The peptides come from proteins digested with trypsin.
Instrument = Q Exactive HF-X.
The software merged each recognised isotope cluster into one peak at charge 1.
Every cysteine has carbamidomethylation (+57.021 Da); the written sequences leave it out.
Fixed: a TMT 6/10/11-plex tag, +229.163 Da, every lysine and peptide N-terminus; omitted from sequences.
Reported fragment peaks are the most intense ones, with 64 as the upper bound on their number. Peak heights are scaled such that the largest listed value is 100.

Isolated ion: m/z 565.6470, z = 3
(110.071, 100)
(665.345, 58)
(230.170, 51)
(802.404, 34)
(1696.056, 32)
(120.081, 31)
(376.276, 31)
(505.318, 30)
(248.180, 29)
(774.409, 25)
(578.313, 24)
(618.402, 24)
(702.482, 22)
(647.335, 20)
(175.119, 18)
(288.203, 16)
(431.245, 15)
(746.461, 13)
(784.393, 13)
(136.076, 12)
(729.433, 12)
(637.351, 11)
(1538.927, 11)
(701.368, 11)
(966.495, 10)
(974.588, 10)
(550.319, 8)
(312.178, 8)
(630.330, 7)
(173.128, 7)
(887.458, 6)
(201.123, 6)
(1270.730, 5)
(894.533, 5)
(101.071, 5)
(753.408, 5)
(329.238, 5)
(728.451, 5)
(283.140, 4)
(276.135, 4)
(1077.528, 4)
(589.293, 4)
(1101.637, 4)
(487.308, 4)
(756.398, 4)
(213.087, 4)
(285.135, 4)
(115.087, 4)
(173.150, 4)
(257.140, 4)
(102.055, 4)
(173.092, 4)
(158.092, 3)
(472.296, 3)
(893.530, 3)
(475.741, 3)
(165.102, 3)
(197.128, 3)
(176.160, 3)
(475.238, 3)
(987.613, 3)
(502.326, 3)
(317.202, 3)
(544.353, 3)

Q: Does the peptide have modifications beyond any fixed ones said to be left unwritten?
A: None to report.

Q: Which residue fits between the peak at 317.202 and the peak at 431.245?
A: Gap of 114.043 observed, consistent with residue mass 114.043 for asparagine (N).

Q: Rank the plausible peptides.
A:
1) SNFSHFQIEK, very high

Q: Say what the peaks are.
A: 110.071 -> imm H, 665.345 -> b4, 230.170 -> whole tag, 802.404 -> b5, 120.081 -> imm F, 376.276 -> y1, 505.318 -> y2, 774.409 -> a5, 578.313 -> b3, 618.402 -> y3, 647.335 -> b4-H2O, 431.245 -> b2, 746.461 -> y4, 784.393 -> b5-H2O, 729.433 -> y4-NH3, 637.351 -> a4, 550.319 -> a3, 101.071 -> imm Q, 728.451 -> y4-H2O, 276.135 -> internal FQ, 1077.528 -> b7, 487.308 -> y2-H2O, 285.135 -> internal HF, 257.140 -> internal HF-CO, 102.055 -> imm E, 893.530 -> y5, 475.741 -> b6^2+ M+1, 475.238 -> b6^2+, 317.202 -> b1

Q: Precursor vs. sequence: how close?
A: A theoretical m/z of 565.6471 puts the error at -0.1 ppm.

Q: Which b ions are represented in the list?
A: b1, b2, b3, b4, b5, b6 and b7.

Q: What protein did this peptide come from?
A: Aldo-keto reductase family 1 member B10 (AKR1B10, O60218), residues 160 to 169.